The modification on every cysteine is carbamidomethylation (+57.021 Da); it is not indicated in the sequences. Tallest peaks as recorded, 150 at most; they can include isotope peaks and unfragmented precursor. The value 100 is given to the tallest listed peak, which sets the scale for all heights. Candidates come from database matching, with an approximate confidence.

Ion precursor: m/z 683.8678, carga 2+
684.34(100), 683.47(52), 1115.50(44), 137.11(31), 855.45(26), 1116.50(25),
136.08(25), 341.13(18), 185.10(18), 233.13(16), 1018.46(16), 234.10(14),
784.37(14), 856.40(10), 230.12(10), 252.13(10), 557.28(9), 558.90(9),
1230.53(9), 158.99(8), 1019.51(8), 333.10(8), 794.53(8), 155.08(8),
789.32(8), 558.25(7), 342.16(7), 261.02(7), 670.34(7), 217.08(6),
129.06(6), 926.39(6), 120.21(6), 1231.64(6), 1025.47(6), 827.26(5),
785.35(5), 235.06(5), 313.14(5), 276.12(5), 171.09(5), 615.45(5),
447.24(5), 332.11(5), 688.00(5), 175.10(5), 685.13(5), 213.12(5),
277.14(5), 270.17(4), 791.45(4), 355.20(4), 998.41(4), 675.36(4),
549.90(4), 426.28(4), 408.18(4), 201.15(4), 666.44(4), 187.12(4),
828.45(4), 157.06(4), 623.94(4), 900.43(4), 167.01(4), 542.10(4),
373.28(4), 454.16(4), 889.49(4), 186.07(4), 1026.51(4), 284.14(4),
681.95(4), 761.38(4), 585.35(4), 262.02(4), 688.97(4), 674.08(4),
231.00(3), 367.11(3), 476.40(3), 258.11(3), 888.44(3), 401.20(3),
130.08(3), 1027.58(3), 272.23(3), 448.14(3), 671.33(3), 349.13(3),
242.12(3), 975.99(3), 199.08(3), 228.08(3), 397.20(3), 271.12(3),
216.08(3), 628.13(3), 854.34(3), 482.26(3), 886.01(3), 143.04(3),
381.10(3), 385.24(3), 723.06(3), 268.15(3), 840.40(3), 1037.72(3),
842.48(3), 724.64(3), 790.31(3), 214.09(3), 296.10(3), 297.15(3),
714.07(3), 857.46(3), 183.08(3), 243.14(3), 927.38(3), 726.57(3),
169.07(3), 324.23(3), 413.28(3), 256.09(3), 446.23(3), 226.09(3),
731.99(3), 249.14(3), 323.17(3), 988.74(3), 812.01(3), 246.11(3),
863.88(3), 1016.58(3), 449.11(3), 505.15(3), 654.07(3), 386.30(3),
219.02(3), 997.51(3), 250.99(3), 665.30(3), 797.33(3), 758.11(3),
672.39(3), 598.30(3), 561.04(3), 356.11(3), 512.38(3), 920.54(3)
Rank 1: K(+8)DPYANLMLQR(+10)
Match confidence: high
Close rivals: none found
PTMs: a heavy SILAC label on K1 and a heavy SILAC label on R11
Molecular formula: C47[13C]12H97N11[15N]6O17S
Mass error: +1.2 ppm
From protein: Protein PAT1 homolog 1 (PATL1, Q86TB9)
Residues: 398-408
Species: Homo sapiens
Order not shown by the fragments: none
Interpreted peaks: 136.08 [immonium Y], 185.10 [y1], 252.13 [b2], 296.10 [y2-NH3], 313.14 [y2], 332.11 [b3-NH3], 349.13 [b3], 408.18 [y3-H2O], 426.28 [y3], 557.28 [y4], 670.34 [y5], 671.33 [y5 13C], 784.37 [y6], 785.35 [y6 13C], 855.45 [y7], 856.40 [y7 13C], 1018.46 [y8], 1019.51 [y8 13C], 1115.50 [y9], 1116.50 [y9 13C], 1230.53 [y10], 1231.64 [y10 13C]

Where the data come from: Sample species: Homo sapiens. MS/MS acquired on Orbitrap Fusion. Low-resolution MS/MS; allow 0.5 m/z on fragment masses.